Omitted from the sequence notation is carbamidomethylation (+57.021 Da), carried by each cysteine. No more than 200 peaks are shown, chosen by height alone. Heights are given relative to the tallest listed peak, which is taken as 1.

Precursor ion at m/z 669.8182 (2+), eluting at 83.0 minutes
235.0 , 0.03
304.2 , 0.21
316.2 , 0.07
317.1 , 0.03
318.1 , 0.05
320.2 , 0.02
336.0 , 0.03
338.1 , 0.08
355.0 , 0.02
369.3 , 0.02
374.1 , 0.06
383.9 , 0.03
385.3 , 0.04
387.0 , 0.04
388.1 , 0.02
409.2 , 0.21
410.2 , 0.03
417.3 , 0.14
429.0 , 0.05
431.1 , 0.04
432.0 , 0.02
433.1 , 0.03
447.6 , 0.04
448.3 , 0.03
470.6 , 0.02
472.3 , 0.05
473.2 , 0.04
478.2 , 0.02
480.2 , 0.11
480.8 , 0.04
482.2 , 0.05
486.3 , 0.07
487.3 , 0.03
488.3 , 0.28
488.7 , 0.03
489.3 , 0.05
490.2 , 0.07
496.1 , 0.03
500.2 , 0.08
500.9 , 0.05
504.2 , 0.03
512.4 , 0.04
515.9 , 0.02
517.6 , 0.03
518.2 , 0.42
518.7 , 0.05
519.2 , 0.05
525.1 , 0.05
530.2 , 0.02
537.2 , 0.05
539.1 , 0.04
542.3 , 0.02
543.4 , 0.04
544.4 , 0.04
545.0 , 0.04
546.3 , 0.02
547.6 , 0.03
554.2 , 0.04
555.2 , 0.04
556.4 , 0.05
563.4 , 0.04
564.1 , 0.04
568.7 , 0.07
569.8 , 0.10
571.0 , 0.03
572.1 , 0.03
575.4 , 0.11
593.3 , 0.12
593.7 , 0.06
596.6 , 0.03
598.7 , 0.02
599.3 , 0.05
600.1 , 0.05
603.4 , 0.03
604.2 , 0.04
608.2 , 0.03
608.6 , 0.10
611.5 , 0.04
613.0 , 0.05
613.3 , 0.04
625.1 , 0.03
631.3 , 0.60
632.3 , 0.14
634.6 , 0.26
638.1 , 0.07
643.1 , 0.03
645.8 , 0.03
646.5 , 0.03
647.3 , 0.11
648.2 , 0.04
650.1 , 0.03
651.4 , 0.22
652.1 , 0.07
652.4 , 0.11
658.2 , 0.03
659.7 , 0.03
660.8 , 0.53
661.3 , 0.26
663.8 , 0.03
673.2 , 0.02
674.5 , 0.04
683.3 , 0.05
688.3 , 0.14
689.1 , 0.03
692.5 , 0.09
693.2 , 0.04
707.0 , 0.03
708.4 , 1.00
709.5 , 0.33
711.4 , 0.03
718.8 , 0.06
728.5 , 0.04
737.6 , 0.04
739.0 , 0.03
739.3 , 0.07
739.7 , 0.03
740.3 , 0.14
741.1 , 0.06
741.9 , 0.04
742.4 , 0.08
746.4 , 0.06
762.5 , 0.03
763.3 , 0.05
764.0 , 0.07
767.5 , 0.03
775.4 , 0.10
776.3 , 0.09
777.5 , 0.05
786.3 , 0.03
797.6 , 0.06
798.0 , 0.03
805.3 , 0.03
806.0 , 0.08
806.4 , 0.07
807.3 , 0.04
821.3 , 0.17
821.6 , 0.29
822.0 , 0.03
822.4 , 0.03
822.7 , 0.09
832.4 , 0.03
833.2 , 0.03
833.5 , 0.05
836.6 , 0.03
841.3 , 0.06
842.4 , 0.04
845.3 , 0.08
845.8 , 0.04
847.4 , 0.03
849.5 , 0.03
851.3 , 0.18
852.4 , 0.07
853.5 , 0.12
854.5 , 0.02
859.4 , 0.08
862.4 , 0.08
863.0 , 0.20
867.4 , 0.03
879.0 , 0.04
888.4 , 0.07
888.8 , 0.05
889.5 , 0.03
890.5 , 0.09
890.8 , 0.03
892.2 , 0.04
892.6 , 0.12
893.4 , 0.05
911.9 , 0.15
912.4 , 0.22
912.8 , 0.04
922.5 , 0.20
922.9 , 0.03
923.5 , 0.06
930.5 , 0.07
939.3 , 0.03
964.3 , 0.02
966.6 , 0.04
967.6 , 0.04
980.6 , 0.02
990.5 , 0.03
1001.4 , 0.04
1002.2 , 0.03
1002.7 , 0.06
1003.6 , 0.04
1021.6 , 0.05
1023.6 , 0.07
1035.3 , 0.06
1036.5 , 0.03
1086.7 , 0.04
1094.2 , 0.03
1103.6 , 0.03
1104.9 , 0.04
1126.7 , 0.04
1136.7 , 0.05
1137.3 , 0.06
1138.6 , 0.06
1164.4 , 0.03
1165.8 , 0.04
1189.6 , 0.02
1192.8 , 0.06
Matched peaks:
m/z 304.2: y2 +ER
m/z 417.3: y3 +L
m/z 488.3: y4 +A
m/z 651.4: y5 +Y
m/z 708.4: y6 +G
m/z 821.6: y7 +I
m/z 892.6: y8 +A
m/z 634.6: y11^2+ +MDE
m/z 318.1: b3 +AMD
m/z 518.2: b5 +EA
m/z 631.3: b6 +I
m/z 688.3: b7 +G
m/z 851.3: b8 +Y
m/z 922.5: b9 +A
m/z 500.2: b5-18
m/z 613.3: b6-18
m/z 490.2: a5
m/z 660.8: parent-18^2+
m/z 632.3: b6 M+1
m/z 689.1: b7 M+1
m/z 709.5: y6 M+1
m/z 852.4: b8 M+1
Best hit: AMDEAIGYALER
Estimated probability: 99%
Modifications: none; Elemental formula: C57H91N15O20S; Calculated monoisotopic mass: 1337.6286 Da; Mass error: -5.0 ppm; Matched intensity: 37%; Bond coverage: 9 of 11; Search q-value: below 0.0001; Taxon: Prymnesium parvum; Neutral mass: 1337.622 Da

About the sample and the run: Species of origin: Prymnesium parvum. Recorded for this sample: strain: 12B1; material: lyophilized cell pellet; extract: tryptic peptides (urea/SDS lysate). Digestion was done with trypsin. Acquired on Orbitrap Fusion with CID. Expect fragment mass errors of up to 0.5 m/z.